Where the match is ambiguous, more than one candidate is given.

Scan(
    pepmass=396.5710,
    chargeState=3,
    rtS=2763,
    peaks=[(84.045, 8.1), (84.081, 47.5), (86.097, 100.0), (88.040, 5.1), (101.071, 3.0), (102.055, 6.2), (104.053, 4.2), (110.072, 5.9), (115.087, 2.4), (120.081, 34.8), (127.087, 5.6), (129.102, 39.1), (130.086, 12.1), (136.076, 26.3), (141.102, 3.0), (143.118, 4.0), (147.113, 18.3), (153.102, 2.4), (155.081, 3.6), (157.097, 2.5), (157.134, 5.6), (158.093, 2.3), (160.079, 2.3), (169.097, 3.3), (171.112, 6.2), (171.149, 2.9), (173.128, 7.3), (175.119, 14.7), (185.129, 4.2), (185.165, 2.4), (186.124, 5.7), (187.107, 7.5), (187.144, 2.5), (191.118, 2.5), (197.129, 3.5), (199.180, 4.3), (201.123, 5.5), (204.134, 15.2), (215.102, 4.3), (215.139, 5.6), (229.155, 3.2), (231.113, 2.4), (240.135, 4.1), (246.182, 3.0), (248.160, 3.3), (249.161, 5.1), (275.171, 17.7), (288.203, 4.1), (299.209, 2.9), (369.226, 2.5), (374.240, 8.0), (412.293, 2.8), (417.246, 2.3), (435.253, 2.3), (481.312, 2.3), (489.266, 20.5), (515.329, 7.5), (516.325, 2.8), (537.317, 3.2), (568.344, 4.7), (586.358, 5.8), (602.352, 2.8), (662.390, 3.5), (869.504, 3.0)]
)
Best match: KVALSSLDVAGK
Conf.: 99%
Mods: none | Formula: C52H94N14O17 | Monoisotopic mass: 1186.6921 Da | Precursor error: -0.8 ppm | Neutral mass: 1186.691 Da | Order not shown by the fragments: K1-A3
Peaks accounted for: 84.081: K-NH3 immonium, 86.097: L/I immonium, 88.040: D immonium, 129.102: y(1)-H2O, 130.086: y(1)-NH3, 141.102: b(3)-H2O 2+, 147.113: y(1), 186.124: y(2)-H2O, 187.107: y(2)-NH3, 204.134: y(2), 275.171: y(3), 299.209: b(3), 374.240: y(4), 412.293: b(4), 481.312: b(5)-H2O, 489.266: y(5), 568.344: b(6)-H2O, 586.358: b(6), 602.352: y(6)

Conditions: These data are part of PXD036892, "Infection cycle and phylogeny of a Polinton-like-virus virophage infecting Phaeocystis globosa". Conditions of this sample: method: Q Exactive HF. The peptides result from digestion with trypsin. The data were collected using HCD fragmentation.